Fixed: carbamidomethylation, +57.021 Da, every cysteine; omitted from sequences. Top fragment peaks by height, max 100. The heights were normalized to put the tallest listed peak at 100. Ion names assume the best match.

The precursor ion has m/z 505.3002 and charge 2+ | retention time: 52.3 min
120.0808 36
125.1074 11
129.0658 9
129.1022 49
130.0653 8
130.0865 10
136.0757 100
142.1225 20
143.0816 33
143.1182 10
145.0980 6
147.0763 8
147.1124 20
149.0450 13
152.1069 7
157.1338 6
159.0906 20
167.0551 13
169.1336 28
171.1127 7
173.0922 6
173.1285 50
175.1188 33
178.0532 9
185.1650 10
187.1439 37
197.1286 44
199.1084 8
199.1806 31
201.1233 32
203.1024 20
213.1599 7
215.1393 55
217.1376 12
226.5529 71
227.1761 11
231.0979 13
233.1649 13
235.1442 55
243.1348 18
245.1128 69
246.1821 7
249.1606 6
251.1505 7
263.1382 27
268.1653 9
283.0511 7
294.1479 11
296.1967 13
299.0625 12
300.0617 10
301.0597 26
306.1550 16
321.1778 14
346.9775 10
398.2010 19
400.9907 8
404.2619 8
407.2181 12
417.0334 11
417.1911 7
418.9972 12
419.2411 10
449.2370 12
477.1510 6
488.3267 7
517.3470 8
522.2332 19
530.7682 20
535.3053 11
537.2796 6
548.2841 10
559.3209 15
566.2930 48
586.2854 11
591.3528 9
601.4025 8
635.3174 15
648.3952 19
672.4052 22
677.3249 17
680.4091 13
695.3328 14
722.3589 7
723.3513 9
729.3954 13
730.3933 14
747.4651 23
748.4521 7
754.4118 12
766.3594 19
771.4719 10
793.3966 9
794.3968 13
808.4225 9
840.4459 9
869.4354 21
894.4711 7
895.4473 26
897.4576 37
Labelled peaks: y1 +K = 147.1124, y3 +SS = 321.1778, y5 +TI = 535.3053, y6 +I = 648.3952, y7 +V = 747.4651, b2 +VY = 263.1382, y1-H2O = 129.1022, y1-NH3 = 130.0865, a2 = 235.1442, Y immonium = 136.0757
Candidate: VYVITISSK - toss-up, 50%; or VYVLTISSK - toss-up, 50%
Measured neutral mass: 1008.586 Da
Probable second peptide in the scan: LLTEYGCYIKTR (3+), giving y1 = 175.1188, b2 = 227.1761, y3 = 404.2619, y4 = 517.3470, y5 = 680.4091, y7 = 897.4576

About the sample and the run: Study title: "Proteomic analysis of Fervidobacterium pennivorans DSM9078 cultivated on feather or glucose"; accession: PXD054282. The origin of the sample is Fervidobacterium pennivorans DSM 9078. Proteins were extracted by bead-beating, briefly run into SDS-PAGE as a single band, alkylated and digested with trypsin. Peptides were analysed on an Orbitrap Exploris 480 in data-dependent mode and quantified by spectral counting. The sample: strain: DSM 9078; genome: CP003260. Digest: trypsin. Measurements were performed with Orbitrap Exploris 480 as the instrument.